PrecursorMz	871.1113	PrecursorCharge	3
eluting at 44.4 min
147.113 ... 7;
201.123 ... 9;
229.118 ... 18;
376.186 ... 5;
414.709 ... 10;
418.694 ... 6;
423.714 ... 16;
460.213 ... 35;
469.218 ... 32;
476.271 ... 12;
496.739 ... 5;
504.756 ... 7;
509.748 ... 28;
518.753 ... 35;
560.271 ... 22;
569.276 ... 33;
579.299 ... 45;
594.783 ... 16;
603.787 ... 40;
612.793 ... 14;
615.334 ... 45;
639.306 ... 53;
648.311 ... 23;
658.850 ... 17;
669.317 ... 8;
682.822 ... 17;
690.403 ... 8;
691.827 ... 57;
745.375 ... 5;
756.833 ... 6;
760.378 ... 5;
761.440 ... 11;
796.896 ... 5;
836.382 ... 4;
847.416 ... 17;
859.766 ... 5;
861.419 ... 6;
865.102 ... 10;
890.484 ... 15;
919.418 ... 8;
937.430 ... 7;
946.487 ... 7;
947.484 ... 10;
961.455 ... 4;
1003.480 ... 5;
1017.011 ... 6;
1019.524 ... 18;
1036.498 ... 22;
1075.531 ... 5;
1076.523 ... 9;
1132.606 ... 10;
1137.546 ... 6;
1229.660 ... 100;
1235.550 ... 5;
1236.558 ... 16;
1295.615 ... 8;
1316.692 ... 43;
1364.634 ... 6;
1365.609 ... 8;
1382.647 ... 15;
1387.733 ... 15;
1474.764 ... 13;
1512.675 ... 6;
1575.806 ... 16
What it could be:
1. HRGEVPC[+57.0215]TVTSASPLEEATLSELK | 99%
Modifications: carbamidomethylation on C7; Monoisotopic mass: 2610.2959 Da; Precursor mass error: +6.2 ppm; Protein match: ATP synthase peripheral stalk subunit OSCP, mitochondrial (ATP5PO, P48047); Species: Homo sapiens; Measured neutral mass: 2610.312 Da; Residues the ladder does not order: H1-V5, P6-C7, T19-L20, S21-L23
Peak identities: y1 +K 147.113, y4 +SEL 476.271, y6 +TL 690.403, y7 +A 761.440, y8 +E 890.484, y9 +E 1019.524, y10 +L 1132.606, y11 +P 1229.660, y11++ 615.334, y12 +S 1316.692, y12++ 658.850, y13 +A 1387.733, y14 +S 1474.764, y15 +T 1575.806, y19++ 1017.011, b5 579.299, b7 +PC[+57.0215] 836.382, b7++ 418.694, b8 +T 937.430, b8++ 469.218, b9 +V 1036.498, b9++ 518.753, b10 +T 1137.546, b10++ 569.276, b11++ +S 612.793, b12 +A 1295.615, b12++ 648.311, b13 +S 1382.647, b13++ 691.827, b15++ +PL 796.896, b16++ +E 861.419, b18++ +EA 961.455, b8-H2O 919.418, b8-H2O++ 460.213, b9-H2O++ 509.748, b10-H2O++ 560.271, b11-H2O++ 603.787, b12-H2O++ 639.306, b13-H2O 1364.634, b13-NH3 1365.609, b13-H2O++ 682.822, precursor-H2O+++ 865.102, TV internal 201.123, EV internal 229.118

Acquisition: This sample is of Homo sapiens origin. The sample: clinical group: histologically normal; time: adult; material: heart; extract: basic reversed-phase peptide fractionation; method: basic reversed-phase fractionation, LTQ Orbitrap Velos; fraction: 01. Fragmentation was carried out by HCD.